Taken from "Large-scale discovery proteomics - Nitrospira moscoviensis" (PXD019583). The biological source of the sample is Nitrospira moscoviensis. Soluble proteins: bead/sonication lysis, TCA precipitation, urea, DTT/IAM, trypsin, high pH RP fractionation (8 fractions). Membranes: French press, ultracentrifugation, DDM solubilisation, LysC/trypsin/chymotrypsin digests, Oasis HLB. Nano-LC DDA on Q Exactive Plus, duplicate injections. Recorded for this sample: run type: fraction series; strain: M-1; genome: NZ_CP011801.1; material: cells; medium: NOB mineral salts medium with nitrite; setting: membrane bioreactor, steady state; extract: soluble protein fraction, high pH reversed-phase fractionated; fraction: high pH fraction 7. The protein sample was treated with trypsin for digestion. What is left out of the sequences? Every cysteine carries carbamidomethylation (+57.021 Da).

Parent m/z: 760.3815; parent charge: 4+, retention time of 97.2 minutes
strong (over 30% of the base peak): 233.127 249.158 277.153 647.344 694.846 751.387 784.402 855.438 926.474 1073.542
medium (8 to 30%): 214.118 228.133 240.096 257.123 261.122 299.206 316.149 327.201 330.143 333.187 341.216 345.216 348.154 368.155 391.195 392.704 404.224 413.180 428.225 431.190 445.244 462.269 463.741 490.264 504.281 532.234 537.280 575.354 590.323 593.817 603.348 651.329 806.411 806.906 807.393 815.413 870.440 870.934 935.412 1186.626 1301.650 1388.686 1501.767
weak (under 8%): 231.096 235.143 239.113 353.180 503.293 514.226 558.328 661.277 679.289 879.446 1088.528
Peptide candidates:
1) IYVGGLPYSTTEQQLSDLFAAHGSVASAR 99%
PTMs: none; Formula: C135H208N36O44; Monoisotopic mass: 3037.5145 Da; Backbone bonds with an ion: 19 of 28; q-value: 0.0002; Source protein: Putative RNA-binding protein RbpA (rbpA, A0A0K2GGK5); Location: 5-33
Marked peaks: 249.158 -> a2, 647.344 -> y7, 784.402 -> y8, 277.153 -> b2, 926.474 -> y10, 855.438 -> y9, 694.846 -> y14++, 1073.542 -> y11, 233.127 -> internal PY-CO, 751.387 -> y15++, 1388.686 -> y14, 392.704 -> y8++, 261.122 -> internal PY, 603.348 -> b6, 490.264 -> b5, 316.149 -> internal LSD, 537.280 -> y11++, 593.817 -> y12++, 870.934 -> y17-NH3++, 575.354 -> a6, 806.906 -> y16-NH3++, 348.154 -> internal PYS, 214.118 -> internal VGG, 1186.626 -> y12, 590.323 -> y6, 463.741 -> y10++, 651.329 -> y13++, 462.269 -> a5, 404.224 -> y4, 815.413 -> y16++, 257.123 -> internal QQ, 1301.650 -> y13, 1501.767 -> y15, 330.143 -> internal PYS-H2O, 333.187 -> y3, 428.225 -> y9++, 228.133 -> internal GGL, 870.440 -> y17-H2O++, 327.201 -> internal VGGL, 806.411 -> y16-H2O++, 679.289 -> internal PYSTTE, 231.096 -> internal TE, 1088.528 -> y21++, 503.293 -> y5, 879.446 -> y17++